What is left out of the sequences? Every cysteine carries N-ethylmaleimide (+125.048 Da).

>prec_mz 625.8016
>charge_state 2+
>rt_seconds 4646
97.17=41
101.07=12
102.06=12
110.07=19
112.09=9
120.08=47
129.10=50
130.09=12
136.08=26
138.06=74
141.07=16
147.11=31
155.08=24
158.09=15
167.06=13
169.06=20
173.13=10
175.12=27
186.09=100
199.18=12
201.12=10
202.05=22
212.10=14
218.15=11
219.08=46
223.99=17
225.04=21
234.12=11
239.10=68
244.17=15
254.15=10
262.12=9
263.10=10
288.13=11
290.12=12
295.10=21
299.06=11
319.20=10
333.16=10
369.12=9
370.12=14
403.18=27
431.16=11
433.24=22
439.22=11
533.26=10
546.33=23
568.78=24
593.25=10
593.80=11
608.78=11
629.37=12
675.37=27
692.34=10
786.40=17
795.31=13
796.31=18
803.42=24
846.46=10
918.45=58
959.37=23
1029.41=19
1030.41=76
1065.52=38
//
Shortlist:
1) ANFDQEINTAK: very high
PTMs: none | Calculated mass: 1249.5939 Da | Intensity explained: 40% | Taxon: Drosophila melanogaster
Identified fragments:
147.11 y1
218.15 y2
319.20 y3
433.24 y4
546.33 y5
675.37 y6
803.42 y7
918.45 y8
1065.52 y9
533.26 y9^2+
186.09 b2
333.16 b3
129.10 y1-18
130.09 y1-17
201.12 y2-17
786.40 y7-17
169.06 b2-17
431.16 b4-17
158.09 a2
101.07 imm. Q
102.06 imm. E
120.08 imm. F

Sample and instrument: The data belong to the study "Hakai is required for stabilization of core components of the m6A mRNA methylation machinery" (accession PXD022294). Species sampled: Drosophila melanogaster. Conditions of this sample: strain: S2R+; material: cells; genotype: control knockdown (lacZ dsRNA). Proteins were subjected to digestion with trypsin. Fragmentation: HCD; instrument: Q Exactive Plus.